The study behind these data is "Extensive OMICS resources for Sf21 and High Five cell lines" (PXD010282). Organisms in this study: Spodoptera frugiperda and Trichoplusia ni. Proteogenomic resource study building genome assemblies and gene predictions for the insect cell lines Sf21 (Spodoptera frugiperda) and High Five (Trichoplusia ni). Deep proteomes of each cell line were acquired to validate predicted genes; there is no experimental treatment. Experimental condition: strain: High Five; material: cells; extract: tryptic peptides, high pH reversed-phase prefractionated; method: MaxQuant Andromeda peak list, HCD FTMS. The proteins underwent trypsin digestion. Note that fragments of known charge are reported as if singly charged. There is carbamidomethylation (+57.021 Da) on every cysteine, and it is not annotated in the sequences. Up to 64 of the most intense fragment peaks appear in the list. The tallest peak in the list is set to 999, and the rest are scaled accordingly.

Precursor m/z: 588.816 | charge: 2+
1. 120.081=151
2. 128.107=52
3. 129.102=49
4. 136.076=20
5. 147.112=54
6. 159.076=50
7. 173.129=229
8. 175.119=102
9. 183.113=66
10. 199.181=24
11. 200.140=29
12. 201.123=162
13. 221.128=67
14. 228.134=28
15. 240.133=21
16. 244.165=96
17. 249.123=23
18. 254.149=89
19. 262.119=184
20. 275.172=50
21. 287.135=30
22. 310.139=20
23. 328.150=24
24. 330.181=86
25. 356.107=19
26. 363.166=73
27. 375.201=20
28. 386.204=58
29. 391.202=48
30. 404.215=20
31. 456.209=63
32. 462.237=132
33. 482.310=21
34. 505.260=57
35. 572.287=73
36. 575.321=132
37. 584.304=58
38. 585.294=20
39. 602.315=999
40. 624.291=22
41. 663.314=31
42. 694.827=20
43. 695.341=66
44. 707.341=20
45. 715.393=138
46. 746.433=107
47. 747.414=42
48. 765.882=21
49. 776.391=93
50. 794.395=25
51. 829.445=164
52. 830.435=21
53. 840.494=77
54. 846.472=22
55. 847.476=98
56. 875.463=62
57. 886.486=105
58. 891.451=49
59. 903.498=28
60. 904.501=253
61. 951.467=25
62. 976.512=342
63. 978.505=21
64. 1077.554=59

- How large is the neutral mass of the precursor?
  Neutral mass: 1175.617 Da; formula: (m/z − 1.00728) × 2.

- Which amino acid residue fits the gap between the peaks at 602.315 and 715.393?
  That is a gap of 113.078, so it matches leucine or isoleucine (L/I) (residue mass 113.084).

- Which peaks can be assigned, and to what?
  147.112 y(1) +K; 275.172 y(2) +Q; 404.215 y(3) +E; 505.260 y(4) +T; 602.315 y(5) +P; 715.393 y(6) +I; 829.445 y(7) +N; 976.512 y(8) +F; 1077.554 y(9) +T; 201.123 b(2) +VT; 462.237 b(4) +FN; 575.321 b(5) +I; 129.102 y(1)-H2O; 386.204 y(3)-H2O; 584.304 y(5)-H2O; 585.294 y(5)-NH3; 183.113 b(2)-H2O; 330.181 b(3)-H2O; 173.129 a(2); 200.140 NI-CO internal; 221.128 TF-CO internal; 228.134 NI internal; 249.123 TF internal; 262.119 FN internal; 310.139 PTE-H2O internal; 328.150 PTE internal; 363.166 TFN internal; 375.201 FNI internal; 456.209 PTEQ internal; 120.081 imm(F)

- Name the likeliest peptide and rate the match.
  VTFNIPTEQK (99%)

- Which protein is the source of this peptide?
  IkappaB kinase (LOC113503695, A0A7E5WLC5, Trichoplusia ni), residues 308 to 317.